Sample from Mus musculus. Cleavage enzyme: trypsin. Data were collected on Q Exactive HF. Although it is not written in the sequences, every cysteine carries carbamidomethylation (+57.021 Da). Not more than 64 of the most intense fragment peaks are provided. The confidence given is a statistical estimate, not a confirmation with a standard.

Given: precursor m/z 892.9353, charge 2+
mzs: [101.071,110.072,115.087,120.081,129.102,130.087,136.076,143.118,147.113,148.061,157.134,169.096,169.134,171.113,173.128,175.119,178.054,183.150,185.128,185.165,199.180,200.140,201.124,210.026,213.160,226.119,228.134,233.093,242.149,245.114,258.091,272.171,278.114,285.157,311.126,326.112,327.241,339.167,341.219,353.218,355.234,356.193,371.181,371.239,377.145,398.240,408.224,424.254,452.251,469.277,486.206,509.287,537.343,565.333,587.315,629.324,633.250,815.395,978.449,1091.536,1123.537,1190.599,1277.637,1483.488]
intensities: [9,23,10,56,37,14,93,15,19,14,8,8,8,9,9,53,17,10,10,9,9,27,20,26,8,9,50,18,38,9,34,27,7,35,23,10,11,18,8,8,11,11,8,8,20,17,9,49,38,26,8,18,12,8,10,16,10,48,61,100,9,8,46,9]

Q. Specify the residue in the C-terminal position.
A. R = arginine.

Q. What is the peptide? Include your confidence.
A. GSYSISVLYGEEEVPR
Reliability: 99%

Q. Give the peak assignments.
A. Y immonium at 136.076, y1 at 175.119, y2 at 272.171, y3 at 371.239, b4-H2O at 377.145, y5 at 629.324, y7 at 815.395, y8 at 978.449, y9 at 1091.536, y10 at 1190.599, y11 at 1277.637